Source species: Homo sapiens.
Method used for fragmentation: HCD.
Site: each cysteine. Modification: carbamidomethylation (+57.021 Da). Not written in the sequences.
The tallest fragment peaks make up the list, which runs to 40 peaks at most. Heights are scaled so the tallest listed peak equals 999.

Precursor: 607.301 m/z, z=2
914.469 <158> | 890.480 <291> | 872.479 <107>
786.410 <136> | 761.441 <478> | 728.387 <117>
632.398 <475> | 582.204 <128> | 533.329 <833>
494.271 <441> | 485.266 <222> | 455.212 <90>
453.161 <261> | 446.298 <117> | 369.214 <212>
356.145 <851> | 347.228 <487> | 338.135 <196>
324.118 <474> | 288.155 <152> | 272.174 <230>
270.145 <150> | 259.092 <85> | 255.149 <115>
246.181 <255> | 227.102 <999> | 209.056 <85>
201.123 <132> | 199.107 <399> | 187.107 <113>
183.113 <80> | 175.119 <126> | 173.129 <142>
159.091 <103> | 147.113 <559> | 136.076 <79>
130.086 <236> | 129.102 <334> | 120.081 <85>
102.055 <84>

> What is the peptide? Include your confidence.
[Gln->pyro-Glu]-QDPEEVSVTVK - 99%

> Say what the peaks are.
int. PE at 227.10, int. PEE at 356.15, y5 at 533.33, y1 at 147.11, y3 at 347.23, y7 at 761.44, y6 at 632.40, b3 at 324.12, y9^2 at 494.27, int. PE-28 at 199.11, y1-18 at 129.10, y8 at 890.48, b4 at 453.16, y2 at 246.18, y1-17 at 130.09, y9-18^2 at 485.27, int. PEE-18 at 338.14, int. SVT at 288.16, int. SVT-18 at 270.15, int. VT-28 at 173.13, int. VT at 201.12, b5 at 582.20, y4 at 446.30, int. VS at 187.11, y8-18 at 872.48, int. PEEV at 455.21, b2-18 at 209.06, int. EE at 259.09, imm(E) at 102.06, int. VT-18 at 183.11

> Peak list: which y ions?
y1, y2, y3, y4, y5, y6, y7, y8 and y9.